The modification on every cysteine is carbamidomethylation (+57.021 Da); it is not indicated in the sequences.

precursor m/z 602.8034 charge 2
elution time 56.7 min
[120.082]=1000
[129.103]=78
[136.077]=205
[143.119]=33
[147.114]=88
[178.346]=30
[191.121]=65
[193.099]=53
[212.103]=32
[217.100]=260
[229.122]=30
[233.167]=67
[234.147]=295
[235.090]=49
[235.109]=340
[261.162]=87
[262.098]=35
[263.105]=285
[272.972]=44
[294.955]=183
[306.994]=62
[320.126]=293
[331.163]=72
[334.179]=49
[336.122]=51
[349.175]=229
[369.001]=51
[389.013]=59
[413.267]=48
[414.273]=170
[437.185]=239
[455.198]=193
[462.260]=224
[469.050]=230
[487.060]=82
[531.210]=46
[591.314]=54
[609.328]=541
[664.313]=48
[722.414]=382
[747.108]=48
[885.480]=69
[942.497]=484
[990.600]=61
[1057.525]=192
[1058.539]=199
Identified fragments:
  147.114 y1 +K
  234.147 y2 +S
  349.175 y3 +D
  462.260 y4 +L
  609.328 y5 +F
  722.414 y6 +I
  885.480 y7 +Y
  942.497 y8 +G
  1057.525 y9 +D
  263.105 b2 +FD
  320.126 b3 +G
  129.103 y1-H2O
  331.163 y3-H2O
  591.314 y5-H2O
  235.109 a2
  229.122 int. LD
  233.167 int. IF-CO
  261.162 int. IF
  334.179 int. GYI
  336.122 int. DGY
  120.082 immonium F
  136.077 immonium Y
Ranked matches:
#1 FDGYIFLDSK - firm
Mods: none | Calculated monoisotopic mass: 1203.5812 Da | Share of listed intensity explained: 69% | Bond coverage: 9 of 9 | Protein: Regulator of nonsense transcripts 3A (UPF3A, Q9H1J1) | Protein positions: 131-140 | Organism: Homo sapiens | Order taken from the database: none

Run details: The material is from Homo sapiens. Peptides were produced with trypsin as the protease. Peptide fragmentation: HCD.